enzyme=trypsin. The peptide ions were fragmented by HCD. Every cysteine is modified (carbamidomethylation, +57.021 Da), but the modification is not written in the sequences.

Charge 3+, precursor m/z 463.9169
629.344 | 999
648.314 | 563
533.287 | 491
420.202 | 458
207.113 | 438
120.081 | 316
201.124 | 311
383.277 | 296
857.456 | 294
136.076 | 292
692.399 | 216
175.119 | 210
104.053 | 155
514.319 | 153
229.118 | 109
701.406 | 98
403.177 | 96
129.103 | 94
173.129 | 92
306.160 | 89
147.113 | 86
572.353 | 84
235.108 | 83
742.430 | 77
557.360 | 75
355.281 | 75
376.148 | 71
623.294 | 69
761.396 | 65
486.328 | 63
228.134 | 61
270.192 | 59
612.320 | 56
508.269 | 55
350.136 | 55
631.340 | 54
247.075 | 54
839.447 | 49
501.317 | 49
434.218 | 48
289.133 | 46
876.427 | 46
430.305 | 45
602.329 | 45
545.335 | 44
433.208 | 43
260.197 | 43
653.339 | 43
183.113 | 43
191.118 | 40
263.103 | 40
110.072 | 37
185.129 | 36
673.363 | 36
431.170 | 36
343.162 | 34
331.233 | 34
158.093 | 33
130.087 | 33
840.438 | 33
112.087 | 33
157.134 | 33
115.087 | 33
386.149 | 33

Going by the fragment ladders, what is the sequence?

The precursor's neutral mass is 1388.729 Da, given m/z 463.9169 and charge 3+.

We read the y series from the C-terminus, starting from water plus a proton (19.018):
y1 175.119: +156.101 = R
y2 306.160: +131.041 = M
y3 420.202: +114.042 = N
y4 533.287: +113.085 = L/I
y5 648.314: +115.027 = D
y6 761.396: +113.082 = L/I
y7 876.427: +115.031 = D
MH+ - last y ion: 513.31 = unidentified residues

b series from the N-terminal end, starting value H+ (1.007):
b2 270.192: +269.185 = a gap, perhaps L/I + R
b3 383.277: +113.085 = L/I
b4 514.319: +131.042 = M
b5 629.344: +115.025 = D
b6 742.430: +113.086 = L/I
b7 857.456: +115.026 = D

Partial sequence: <269.185>LMDLDLNMR. I and L are not distinguished.

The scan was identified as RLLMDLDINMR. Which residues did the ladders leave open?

RL weighs 269.185, for the gap of 269.185.
Total: 1388.727 Da calculated, 1388.729 Da from the precursor.

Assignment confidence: very high, 99%
Peak annotations: 175.119 is y1, 306.160 is y2, 420.202 is y3, 533.287 is y4, 648.314 is y5, 761.396 is y6, 876.427 is y7, 270.192 is b2, 383.277 is b3, 514.319 is b4, 629.344 is b5, 742.430 is b6, 857.456 is b7, 158.093 is y1-NH3, 289.133 is y2-NH3, 403.177 is y3-NH3, 612.320 is b5-NH3, 839.447 is b7-H2O, 355.281 is a3, 201.124 is int DL-CO, 228.134 is int IN, 229.118 is int DL, 247.075 is int MD, 343.162 is int DIN, 104.053 is imm M, 112.087 is imm R-NH3